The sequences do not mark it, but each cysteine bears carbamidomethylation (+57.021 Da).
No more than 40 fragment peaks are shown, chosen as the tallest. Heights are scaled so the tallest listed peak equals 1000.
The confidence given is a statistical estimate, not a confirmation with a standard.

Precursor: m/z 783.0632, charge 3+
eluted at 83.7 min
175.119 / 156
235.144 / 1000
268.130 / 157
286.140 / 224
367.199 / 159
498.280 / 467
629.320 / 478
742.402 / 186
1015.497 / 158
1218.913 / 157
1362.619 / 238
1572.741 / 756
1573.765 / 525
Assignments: 175.119 -> y1, 498.280 -> y4, 629.320 -> y5, 742.402 -> y6, 1015.497 -> y9, 1362.619 -> y12, 1572.741 -> y14, 235.144 -> a2, 268.130 -> internal PST-H2O, 286.140 -> internal PST
Top hit: VYPSTVKPISEMSGELMSHVR
Reliability: 90%
Next best: nothing close
Share of listed intensity explained: 82%
Bond coverage: 7 of 20
Observed mass: 2346.168 Da
Residues whose order the peaks leave open: V1-K7, P8-I9, S10-M12, S13-E15, S18-V20

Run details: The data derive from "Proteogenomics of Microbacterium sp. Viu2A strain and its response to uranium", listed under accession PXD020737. The sample was prepared from Microbacterium sp. The sample: strain: Viu2A. For digestion, trypsin was used. Data were collected on Q Exactive HF.